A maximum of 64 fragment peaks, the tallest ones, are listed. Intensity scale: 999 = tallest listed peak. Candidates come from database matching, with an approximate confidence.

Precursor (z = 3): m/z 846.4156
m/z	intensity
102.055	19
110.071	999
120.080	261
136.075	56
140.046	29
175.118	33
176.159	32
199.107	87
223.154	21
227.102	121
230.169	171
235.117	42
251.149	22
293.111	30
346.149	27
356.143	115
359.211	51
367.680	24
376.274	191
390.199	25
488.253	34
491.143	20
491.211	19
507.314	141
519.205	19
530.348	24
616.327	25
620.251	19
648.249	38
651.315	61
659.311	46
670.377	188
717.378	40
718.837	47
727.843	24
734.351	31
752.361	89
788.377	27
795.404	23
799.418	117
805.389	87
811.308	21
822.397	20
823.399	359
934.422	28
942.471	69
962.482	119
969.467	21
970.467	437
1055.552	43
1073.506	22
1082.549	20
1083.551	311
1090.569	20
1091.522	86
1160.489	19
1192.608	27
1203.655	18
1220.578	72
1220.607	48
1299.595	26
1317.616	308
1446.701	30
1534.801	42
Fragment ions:
* 376.274 = y1
* 507.314 = y2
* 670.377 = y3
* 799.418 = y4
* 962.482 = y5
* 1091.522 = y6
* 1317.616 = y8
* 659.311 = y8²⁺
* 727.843 = y9²⁺
* 359.211 = b1
* 488.253 = b2
* 651.315 = b3
* 752.361 = b4
* 823.399 = b5
* 970.467 = b6
* 1083.551 = b7
* 1220.607 = b8
* 1446.701 = b10
* 788.377 = b11²⁺
* 934.422 = b13²⁺
* 1073.506 = y6-H2O
* 1299.595 = y8-H2O
* 718.837 = y9-H2O²⁺
* 734.351 = b4-H2O
* 805.389 = b5-H2O
* 795.404 = a5
* 942.471 = a6
* 1055.552 = a7
* 1192.608 = a8
* 199.107 = internal PE-CO
* 223.154 = internal LH-CO
* 227.102 = internal PE
* 235.117 = internal HP
* 251.149 = internal LH
* 293.111 = internal EY
* 356.143 = internal PEE
* 519.205 = internal PEEY
* 648.249 = internal PEEYE
* 811.308 = internal PEEYEY
* 102.055 = immonium E
* 110.071 = immonium H
* 120.080 = immonium F
* 136.075 = immonium Y
* 230.169 = whole tag
Interpretation: [+229.1629]-EEYTAFLHPEEYEYMK[+229.1629]
Confidence in the match: very strong
Chemical formula: C112[13C]8H171N21[15N]2O35S; Monoisotopic mass: 2536.2238 Da; Backbone bonds with an ion: 14 of 15; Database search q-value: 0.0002; Neutral mass: 2536.225 Da; Stretches of unproven order: P9-E10

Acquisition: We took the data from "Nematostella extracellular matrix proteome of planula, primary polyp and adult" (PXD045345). This sample is of Nematostella vectensis origin. Sample conditions: material: decellularized mesoglea (extracellular matrix). For digestion, trypsin was used. Data were collected on Q Exactive.